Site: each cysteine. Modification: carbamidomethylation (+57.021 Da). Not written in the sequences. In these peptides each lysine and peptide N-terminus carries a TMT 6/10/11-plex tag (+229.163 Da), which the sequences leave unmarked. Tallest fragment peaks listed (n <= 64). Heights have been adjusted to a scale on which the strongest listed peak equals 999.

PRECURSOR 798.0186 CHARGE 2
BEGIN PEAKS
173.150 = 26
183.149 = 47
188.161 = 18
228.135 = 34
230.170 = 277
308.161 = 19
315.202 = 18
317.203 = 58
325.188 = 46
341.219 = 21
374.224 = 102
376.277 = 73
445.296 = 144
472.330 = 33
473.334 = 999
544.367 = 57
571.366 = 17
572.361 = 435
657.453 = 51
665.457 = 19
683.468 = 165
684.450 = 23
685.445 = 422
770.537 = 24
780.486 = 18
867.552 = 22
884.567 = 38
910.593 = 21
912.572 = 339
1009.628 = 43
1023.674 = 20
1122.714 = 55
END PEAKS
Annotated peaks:
y2	473.334
b4	572.361
b5	685.445
b7	912.572
whole tag	230.170
y4	683.468
a3	445.296
b2	374.224
y1	376.277
b1	317.203
a4	544.367
b9	1122.714
a5	657.453
int. LNP	325.188
b8	1009.628
int. LN	228.135
int. LLN	341.219
y6	910.593
y7	1023.674
y4-H2O	665.457
y5-NH3	780.486
Proposed peptides:
- SGVVLLNPIPK | very strong, 99%
Modifications: only the fixed ones
Calculated monoisotopic mass: 1594.0224 Da
Precursor error: +0.2 ppm
Backbone bonds with an ion: 8 of 10
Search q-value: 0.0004
From protein: Tyrosine-protein kinase Fer (FER, P16591)
Position in protein: 542-552
Order taken from the database: L6-N7

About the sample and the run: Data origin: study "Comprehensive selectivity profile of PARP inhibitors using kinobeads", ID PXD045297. The material is from Homo sapiens. The sample: material: lysate mix of HEK293, K-562, HepG2 cells and placenta; method: kinobeads pull-down, TMT labelled. Cleaved with trypsin.